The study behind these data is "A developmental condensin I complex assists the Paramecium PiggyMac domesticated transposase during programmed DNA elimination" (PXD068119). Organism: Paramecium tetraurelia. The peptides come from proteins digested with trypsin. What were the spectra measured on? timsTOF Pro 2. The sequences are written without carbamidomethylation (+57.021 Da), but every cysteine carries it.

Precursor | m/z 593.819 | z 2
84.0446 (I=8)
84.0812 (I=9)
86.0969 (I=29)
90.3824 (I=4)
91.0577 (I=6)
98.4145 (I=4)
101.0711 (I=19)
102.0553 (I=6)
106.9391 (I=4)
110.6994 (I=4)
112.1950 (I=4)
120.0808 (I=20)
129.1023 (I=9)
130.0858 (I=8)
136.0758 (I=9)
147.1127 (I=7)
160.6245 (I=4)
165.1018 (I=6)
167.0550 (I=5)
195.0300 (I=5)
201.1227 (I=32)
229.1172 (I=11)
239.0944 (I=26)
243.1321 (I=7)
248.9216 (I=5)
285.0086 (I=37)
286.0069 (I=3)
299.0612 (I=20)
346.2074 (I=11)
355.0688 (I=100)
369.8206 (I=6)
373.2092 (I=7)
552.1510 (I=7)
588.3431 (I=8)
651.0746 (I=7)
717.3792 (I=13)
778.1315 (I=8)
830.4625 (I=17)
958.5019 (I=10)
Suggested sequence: VEQLELEAQK
Reliability: confident, 99%
Next best: none in contention
PTMs: none
Molecular formula: C51H87N13O19
Monoisotopic mass: 1185.6241 Da
Residues whose order the peaks leave open: V1-E2, L6-E7, A8-Q9
What each peak is: 84.0446 (E-H2O immonium), 84.0812 (K-NH3 immonium), 86.0969 (L/I immonium), 101.0711 (Q immonium), 102.0553 (E immonium), 129.1023 (y1-H2O), 130.0858 (y1-NH3), 147.1127 (y1), 201.1227 (a2), 229.1172 (b2), 346.2074 (y3), 588.3431 (y5), 717.3792 (y6), 830.4625 (y7), 958.5019 (y8)